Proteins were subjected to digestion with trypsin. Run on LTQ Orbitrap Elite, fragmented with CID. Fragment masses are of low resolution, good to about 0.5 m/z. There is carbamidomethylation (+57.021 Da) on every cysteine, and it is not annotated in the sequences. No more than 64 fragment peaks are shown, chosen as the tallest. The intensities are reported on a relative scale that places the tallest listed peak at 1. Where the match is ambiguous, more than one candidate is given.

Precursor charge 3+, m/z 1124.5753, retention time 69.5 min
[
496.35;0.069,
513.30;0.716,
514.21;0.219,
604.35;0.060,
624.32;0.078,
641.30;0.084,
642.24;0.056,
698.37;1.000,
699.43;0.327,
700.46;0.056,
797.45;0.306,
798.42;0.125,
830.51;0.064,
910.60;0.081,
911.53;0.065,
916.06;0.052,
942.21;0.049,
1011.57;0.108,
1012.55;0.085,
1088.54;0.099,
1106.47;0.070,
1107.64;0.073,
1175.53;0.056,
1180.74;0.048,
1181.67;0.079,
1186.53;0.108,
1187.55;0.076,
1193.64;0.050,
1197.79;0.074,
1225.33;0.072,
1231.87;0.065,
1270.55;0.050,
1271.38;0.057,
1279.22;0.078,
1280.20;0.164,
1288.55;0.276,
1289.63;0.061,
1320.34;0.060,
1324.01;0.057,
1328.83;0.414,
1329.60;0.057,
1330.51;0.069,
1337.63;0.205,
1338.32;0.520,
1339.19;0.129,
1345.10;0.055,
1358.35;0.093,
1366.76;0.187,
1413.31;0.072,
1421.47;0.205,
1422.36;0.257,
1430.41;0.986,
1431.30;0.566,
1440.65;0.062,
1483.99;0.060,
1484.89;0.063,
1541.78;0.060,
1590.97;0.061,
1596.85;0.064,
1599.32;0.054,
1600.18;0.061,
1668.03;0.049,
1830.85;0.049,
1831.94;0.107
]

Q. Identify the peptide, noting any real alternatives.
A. VLENAEGDRTTPSIIAYTQDGETLVGQPAK[+42.0106]R
Certainty: confident, 99%
Also possible: n/a

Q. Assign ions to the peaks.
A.
513.30 y4
641.30 y5
698.37 y6
797.45 y7
910.60 y8
1011.57 y9
1197.79 y11
1440.65 y13
1541.78 y14
1186.53 b11
1596.85 b15
1830.85 b17
916.06 b17++
1288.55 b24++
1337.63 b25++
1430.41 b27++
1599.32 b30++
496.35 y4-NH3
1107.64 b21-H2O++
1279.22 b24-H2O++
1328.83 b25-H2O++
1421.47 b27-H2O++
514.21 y4 isotope
699.43 y6 isotope
798.42 y7 isotope
1012.55 y9 isotope
1187.55 b11 isotope

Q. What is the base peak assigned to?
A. The signal at m/z 698.37 corresponds to y6, namely the last 6 residues (GQPAKR), charge 1+.

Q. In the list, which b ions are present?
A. b11, b15, b17, b24, b25, b27 and b30.

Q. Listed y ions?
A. y4, y5, y6, y7, y8, y9, y11, y13 and y14.

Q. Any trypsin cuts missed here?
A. 1, located after R9.